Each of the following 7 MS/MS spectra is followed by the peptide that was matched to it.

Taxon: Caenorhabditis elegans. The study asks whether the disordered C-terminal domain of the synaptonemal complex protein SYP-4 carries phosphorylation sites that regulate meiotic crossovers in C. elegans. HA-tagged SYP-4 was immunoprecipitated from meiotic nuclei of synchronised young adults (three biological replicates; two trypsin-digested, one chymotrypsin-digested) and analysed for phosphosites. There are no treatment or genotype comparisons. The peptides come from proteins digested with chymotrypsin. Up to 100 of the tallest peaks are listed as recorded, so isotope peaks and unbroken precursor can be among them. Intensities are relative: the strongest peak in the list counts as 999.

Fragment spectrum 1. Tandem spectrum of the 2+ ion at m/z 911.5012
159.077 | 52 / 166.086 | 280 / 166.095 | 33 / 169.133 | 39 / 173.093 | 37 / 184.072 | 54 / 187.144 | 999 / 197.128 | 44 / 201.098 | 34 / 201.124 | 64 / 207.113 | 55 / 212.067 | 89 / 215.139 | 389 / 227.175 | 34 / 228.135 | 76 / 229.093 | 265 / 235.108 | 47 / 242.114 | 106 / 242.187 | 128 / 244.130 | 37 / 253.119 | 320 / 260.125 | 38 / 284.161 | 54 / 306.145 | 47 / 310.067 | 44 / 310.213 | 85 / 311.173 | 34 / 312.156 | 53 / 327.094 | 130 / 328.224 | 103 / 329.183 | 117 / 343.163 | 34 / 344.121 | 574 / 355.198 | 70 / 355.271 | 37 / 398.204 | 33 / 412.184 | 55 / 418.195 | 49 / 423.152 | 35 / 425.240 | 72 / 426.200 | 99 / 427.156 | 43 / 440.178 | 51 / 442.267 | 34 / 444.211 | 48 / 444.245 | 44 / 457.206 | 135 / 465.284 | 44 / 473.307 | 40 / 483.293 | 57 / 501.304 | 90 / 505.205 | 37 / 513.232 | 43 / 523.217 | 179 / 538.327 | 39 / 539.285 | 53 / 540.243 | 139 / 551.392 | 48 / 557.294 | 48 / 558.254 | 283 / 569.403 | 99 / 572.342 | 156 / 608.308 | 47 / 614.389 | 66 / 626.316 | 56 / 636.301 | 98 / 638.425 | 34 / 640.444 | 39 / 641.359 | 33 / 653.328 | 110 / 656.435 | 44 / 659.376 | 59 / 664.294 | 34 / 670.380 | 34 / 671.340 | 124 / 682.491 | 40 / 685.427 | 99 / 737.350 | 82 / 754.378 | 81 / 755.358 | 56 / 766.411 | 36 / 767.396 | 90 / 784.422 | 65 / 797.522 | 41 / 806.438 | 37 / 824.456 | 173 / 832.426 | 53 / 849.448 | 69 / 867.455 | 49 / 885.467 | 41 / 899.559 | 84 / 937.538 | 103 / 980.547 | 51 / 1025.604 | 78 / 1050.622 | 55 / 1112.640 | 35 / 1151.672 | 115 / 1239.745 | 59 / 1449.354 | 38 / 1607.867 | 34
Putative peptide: TINNDITLLKLSTAASF
Probability correct: 0.99
Modifications: none; Elemental formula: C81H136N20O27; Bonds covered: 10 of 16; Source protein: Chymotrypsinogen A (P00766); Residues: 98-114
Labelled peaks: a2 187.144, NND internal 344.121, b2 215.139, y2 253.119, b5 558.254, y1 166.086, NN internal 229.093, y8 824.456, b5-H2O 540.243, INND internal 457.206, LK internal 242.187, b6 671.340, b3 329.183, y11 1151.672, b6-H2O 653.328, STA-H2O internal 242.114, ITL internal 328.224, y9 937.538, b4-NH3 426.200, ITL-H2O internal 310.213, b7-H2O 754.378, IN internal 228.135, LS internal 201.124, b11 1239.745, b7-NH3 755.358, y10 1050.622, b3-NH3 312.156, AS internal 159.077, b9-H2O 980.547, b8-H2O 867.455, NDIT internal 444.211, y2-H2O 235.108, y3-H2O 306.145, b2-H2O 197.128, b8 885.467, STA internal 260.125, LLK internal 355.271, TAA internal 244.130, TA internal 173.093, y8-H2O 806.438, LL internal 227.175, NDI internal 343.163, b3-H2O 311.173, y15 1607.867, NN-CO internal 201.098

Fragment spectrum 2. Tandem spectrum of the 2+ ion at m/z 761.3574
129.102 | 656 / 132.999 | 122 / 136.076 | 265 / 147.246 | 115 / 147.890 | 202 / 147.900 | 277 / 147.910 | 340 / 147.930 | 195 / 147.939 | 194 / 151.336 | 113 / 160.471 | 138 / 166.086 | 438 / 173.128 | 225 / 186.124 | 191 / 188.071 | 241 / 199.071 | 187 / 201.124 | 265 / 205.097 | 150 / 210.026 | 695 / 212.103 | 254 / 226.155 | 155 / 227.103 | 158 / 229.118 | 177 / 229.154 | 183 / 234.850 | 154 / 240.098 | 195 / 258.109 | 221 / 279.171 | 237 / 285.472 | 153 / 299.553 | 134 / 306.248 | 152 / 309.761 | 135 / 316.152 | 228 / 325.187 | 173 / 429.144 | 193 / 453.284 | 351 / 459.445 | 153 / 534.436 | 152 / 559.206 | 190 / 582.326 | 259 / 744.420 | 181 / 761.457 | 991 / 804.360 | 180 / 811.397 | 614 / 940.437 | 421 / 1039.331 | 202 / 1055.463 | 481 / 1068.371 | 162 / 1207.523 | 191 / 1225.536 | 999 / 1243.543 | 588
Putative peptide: KPNIENDEDTSLF
Probability correct: 0.99
Modifications: none; Elemental formula: C65H100N16O26; Bonds covered: 8 of 12; Source protein: Ribosomal protein S6 kinase beta (rsks-1, Q9NAH6); Residues: 362-374
Labelled peaks: b11-H2O 1225.536, b7 811.397, b11 1243.543, b9 1055.463, y1 166.086, b8 940.437, b4 453.284, b5 582.326, y2 279.171, PNI internal 325.187, b2 226.155

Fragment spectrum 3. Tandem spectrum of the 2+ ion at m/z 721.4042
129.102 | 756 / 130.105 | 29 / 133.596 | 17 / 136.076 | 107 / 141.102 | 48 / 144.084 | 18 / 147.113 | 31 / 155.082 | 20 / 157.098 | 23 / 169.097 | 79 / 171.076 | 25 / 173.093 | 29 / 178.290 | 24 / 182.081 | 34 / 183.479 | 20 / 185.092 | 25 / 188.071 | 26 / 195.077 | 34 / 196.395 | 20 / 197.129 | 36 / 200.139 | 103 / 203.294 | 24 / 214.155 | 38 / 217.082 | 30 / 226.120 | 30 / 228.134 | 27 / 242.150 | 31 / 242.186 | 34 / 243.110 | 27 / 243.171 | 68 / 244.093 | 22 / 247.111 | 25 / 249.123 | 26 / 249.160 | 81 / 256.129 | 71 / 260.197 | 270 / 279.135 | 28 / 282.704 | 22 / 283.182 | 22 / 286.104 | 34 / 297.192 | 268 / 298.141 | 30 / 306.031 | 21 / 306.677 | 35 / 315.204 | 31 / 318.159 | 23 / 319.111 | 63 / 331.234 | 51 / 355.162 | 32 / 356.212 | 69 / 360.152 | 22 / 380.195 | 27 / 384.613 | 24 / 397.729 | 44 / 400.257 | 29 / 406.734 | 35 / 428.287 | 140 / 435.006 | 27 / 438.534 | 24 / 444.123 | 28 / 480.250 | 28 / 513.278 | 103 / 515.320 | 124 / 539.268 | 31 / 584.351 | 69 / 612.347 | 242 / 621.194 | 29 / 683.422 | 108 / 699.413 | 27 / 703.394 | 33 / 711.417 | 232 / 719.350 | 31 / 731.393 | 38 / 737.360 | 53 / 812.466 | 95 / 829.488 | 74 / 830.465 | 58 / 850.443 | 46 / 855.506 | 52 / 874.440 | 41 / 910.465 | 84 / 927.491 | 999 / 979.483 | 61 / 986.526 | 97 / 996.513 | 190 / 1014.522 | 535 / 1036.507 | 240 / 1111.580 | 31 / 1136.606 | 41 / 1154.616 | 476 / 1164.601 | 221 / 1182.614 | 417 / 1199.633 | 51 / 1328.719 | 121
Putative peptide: REAGVVVTDSPAKL
Probability correct: 0.99
Modifications: none; Elemental formula: C62H108N18O21; Bonds covered: 8 of 13; Source protein: Succinate--CoA ligase [ADP/GDP-forming] subunit alpha, mitochondrial (sucl-1, P53596); Residues: 297-310
Labelled peaks: b9 927.491, GV-CO internal 129.102, b10 1014.522, a12 1154.616, b12 1182.614, y2 260.197, PAK internal 297.192, b6 612.347, b7 711.417, b12-H2O 1164.601, b10-H2O 996.513, y4 428.287, y5 515.320, a7 683.422, AK internal 200.139, b5 513.278, a10 986.526, b8 812.466, b9-NH3 910.465, PA internal 169.097, SPA internal 256.129, a6 584.351, b7++ 356.212, y2-NH3 243.171, y8 830.465, y3 331.234, PA-CO internal 141.102, b8-H2O++ 397.729, y7 731.393, b8++ 406.734, y2-H2O 242.186, b11 1111.580, TD internal 217.082, GV-CO internal 13C 130.105, AGV internal 228.134, SP internal 185.092, GV internal 157.098

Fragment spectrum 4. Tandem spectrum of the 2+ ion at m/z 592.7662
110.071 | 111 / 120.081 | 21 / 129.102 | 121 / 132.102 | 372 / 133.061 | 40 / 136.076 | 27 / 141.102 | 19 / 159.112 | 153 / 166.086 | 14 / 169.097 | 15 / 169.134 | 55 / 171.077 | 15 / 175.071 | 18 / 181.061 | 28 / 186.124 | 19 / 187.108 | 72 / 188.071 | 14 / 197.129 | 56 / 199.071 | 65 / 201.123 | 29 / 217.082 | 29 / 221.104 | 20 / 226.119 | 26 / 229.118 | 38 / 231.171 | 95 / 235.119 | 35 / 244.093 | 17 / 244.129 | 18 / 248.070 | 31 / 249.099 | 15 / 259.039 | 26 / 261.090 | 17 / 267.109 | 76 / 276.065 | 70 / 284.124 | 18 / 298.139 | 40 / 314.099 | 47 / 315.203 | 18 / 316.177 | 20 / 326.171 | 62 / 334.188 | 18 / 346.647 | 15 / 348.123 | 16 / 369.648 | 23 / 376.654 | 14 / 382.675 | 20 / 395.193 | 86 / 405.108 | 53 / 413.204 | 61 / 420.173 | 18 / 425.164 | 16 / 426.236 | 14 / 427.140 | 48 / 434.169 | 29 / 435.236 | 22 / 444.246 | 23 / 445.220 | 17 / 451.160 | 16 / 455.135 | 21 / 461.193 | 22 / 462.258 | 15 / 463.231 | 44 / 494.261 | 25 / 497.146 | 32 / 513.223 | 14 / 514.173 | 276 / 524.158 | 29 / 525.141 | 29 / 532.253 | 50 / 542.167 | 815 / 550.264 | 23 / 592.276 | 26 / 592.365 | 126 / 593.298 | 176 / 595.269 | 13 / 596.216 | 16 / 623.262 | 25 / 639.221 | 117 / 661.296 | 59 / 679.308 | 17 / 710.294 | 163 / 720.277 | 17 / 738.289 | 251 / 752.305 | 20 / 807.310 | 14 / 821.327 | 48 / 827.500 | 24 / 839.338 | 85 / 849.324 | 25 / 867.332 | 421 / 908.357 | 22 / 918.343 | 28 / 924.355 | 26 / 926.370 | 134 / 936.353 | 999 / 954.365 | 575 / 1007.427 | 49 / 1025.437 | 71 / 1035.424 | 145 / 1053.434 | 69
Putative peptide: DC(cam)EHPVESVL
Probability correct: 0.99
Modifications: carbamidomethylation on C2; Elemental formula: C49H77N13O19S; Bonds covered: 8 of 9; Source protein: U3 small nucleolar RNA-associated protein 15 homolog (CELE_Y23H5B.5, Q9N477); Residues: 217-226
Labelled peaks: b8-H2O 936.353, b4 542.167, b8 954.365, b7 867.332, y1 132.102, a4 514.173, b6 738.289, a6 710.294, SV-CO internal 159.112, b9-H2O 1035.424, a8 926.370, b5 639.221, H immonium 110.071, y2 231.171, a7 839.338, EH internal 267.109, SV internal 187.108, a9 1025.437, b2 276.065, b9 1053.434, ES-H2O internal 199.071, PVE internal 326.171, PVES internal 413.204, PV internal 197.129, PV-CO internal 169.134, b3 405.108, C(cam)EH internal 427.140, EHPV internal 463.231, VE internal 229.118, HP internal 235.119, a2 248.070, b7++ 434.169, VE-CO internal 201.123, b4-H2O 524.158, ES internal 217.082, b7-H2O 849.324, b6++ 369.648, HPV internal 334.188, b6-H2O 720.277, b7-H2O++ 425.164, EH-H2O internal 249.099, SV-H2O internal 169.097

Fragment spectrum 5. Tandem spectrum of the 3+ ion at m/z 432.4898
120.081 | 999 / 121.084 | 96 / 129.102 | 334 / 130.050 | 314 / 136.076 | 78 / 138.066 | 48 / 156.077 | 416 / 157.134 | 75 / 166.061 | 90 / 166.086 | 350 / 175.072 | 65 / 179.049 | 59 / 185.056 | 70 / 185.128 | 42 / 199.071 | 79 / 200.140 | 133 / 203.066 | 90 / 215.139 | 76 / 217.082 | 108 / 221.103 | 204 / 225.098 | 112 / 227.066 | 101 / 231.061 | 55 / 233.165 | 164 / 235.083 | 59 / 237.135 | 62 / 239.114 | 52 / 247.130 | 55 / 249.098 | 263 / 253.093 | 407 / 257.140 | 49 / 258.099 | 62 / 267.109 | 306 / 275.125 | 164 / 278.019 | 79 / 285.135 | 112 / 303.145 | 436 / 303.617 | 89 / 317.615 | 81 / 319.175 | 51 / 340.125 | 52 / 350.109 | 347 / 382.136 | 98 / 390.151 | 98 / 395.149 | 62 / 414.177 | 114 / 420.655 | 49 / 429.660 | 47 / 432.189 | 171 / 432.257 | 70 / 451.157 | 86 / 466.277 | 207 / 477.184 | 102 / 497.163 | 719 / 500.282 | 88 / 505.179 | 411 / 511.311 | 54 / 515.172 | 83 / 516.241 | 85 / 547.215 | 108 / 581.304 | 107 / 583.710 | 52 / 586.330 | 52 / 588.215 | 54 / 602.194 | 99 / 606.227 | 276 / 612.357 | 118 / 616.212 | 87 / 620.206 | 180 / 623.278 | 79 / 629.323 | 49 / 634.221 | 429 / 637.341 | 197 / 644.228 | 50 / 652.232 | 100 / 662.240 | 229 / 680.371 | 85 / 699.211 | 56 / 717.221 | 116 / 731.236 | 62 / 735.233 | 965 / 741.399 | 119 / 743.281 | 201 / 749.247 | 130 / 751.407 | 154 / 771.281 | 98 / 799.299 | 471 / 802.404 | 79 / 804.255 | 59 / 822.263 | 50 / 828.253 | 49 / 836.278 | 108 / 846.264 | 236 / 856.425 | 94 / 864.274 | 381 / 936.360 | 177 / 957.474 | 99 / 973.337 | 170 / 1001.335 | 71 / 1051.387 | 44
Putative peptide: (ac)-SDDHHDDEHF
Probability correct: 0.99
Modifications: acetylation on the N-terminus; Elemental formula: C53H66N16O23; Bonds covered: 9 of 9; Source protein: Eukaryotic translation initiation factor 5A-2 (iff-2, Q20751); Residues: 2-11
Labelled peaks: F immonium 120.081, b4 497.163, y6 799.299, y2 303.145, b5 634.221, DDHH internal 505.179, b7 864.274, y1 166.086, b1 130.050, a5 606.227, b7-H2O 846.264, y5 662.240, y7 936.360, b6 749.247, y3-H2O 414.177, y2-H2O 285.135, a7 836.278, y4 547.215, a2 217.082, b2-H2O 227.066, DHH internal 390.151, DEH internal 382.136, F immonium 13C 121.084, b5-H2O 616.212, b5++ 317.615, b6-H2O 731.236, y9++ 583.710, y5-H2O 644.228, y8 1051.387

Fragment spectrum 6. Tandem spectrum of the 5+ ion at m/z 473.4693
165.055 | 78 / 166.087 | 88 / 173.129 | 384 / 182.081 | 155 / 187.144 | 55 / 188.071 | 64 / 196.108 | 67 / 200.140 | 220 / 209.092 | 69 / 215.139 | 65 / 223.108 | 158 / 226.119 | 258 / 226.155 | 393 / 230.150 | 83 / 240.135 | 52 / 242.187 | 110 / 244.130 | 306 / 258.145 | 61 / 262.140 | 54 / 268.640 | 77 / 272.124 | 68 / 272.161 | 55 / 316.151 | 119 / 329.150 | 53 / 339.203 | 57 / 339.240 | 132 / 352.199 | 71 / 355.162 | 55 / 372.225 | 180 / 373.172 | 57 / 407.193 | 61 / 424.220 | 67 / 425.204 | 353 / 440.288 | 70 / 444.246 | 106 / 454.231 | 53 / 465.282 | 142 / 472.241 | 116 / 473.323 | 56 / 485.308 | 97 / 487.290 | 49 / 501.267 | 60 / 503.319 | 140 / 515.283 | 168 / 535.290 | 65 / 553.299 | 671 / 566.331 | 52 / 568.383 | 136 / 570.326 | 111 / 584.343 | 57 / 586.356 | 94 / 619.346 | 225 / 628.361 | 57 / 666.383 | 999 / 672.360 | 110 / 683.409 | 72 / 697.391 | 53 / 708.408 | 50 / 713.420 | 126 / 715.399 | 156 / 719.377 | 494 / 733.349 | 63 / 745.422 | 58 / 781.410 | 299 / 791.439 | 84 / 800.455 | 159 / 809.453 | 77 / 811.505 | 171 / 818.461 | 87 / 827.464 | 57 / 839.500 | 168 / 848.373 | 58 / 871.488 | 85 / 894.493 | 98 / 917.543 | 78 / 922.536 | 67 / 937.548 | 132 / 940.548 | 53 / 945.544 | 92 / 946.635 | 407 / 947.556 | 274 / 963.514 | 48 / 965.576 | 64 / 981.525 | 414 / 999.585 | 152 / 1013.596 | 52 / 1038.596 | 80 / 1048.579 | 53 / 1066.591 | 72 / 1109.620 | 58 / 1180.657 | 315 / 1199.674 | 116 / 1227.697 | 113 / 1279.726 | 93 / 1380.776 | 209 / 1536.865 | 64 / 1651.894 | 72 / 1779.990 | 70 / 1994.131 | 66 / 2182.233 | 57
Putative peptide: GSPKITKDGVTVAKSIDLKDKY
Probability correct: 0.99
Modifications: none; Elemental formula: C105H179N27O34; Bonds covered: 15 of 21; Source protein: Chaperonin homolog Hsp-60, mitochondrial (hsp-60, P50140); Residues: 60-81
Labelled peaks: y5 666.383, y4 553.299, y8 981.525, y3 425.204, y10 1180.657, y6 781.410, b13-NH3++ 619.346, y12 1380.776, KDK internal 372.225, y1 182.081, b5-H2O 465.282, PKITK internal 568.383, PKI internal 339.240, SID internal 316.151, DLKD internal 472.241, KSID internal 444.246, y7 894.493, LKDK internal 485.308, y11 1279.726, b8-H2O 809.453, y4-NH3++ 268.640, PKITKD internal 683.409, y15 1651.894, b11-H2O 1066.591, b4-H2O 352.199, PKIT internal 440.288, y16 1779.990, DGV internal 272.124, y18 1994.131, y4-H2O 535.290, y14 1536.865, GVT internal 258.145, y3-H2O 407.193, y9 1109.620, b6 584.343, DGVT internal 373.172, b8 827.464, b21 2182.233, TVA internal 272.161, b6-H2O 566.331, GVT-H2O internal 240.135, y8-H2O 963.514

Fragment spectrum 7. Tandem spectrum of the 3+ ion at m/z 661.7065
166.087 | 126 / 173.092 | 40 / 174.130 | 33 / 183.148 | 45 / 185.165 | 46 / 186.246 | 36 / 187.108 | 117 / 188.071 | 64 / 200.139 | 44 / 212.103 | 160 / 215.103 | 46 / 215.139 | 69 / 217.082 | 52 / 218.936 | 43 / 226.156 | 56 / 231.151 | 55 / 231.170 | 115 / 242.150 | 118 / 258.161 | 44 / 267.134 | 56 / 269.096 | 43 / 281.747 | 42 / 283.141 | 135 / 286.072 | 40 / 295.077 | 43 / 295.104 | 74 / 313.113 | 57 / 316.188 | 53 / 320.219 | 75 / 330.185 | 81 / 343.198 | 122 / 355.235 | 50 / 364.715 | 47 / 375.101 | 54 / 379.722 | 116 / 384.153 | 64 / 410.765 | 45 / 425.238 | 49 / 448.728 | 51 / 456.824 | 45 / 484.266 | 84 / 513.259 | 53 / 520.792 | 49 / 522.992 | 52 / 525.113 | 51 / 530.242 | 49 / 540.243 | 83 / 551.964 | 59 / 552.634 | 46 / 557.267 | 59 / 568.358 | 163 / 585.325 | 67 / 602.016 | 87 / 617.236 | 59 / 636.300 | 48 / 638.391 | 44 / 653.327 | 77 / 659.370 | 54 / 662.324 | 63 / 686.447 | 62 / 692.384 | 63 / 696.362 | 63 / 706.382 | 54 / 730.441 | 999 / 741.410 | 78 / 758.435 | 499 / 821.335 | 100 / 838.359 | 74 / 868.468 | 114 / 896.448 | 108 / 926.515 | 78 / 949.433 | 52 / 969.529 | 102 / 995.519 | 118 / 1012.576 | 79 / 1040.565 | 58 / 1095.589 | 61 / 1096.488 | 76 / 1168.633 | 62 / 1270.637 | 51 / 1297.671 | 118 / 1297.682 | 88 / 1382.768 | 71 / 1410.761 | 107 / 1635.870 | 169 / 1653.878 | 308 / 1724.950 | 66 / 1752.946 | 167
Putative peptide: KRITC(cam)VPNAQELKDVVL
Probability correct: 0.99
Modifications: carbamidomethylation on C5; Elemental formula: C86H151N25O26S; Bonds covered: 10 of 16; Source protein: Nucleolar GTP-binding protein 1 (nog-1, O44411); Residues: 8-24
Labelled peaks: a6 730.441, b6 758.435, b14 1653.878, b14-H2O 1635.870, b15 1752.946, PNA internal 283.141, KDV internal 343.198, b11 1297.671, b6++ 379.722, y2 231.170, b15-NH3++ 868.468, b12 1410.761, b8 969.529, PNAQE internal 540.243, b5++ 330.185, a9 1012.576, b16++ 926.515, b6-NH3 741.410, PNAQEL internal 653.327, a12 1382.768, a15 1724.950, b10 1168.633, y6 686.447, b9 1040.565, b5 659.370, b9++ 520.792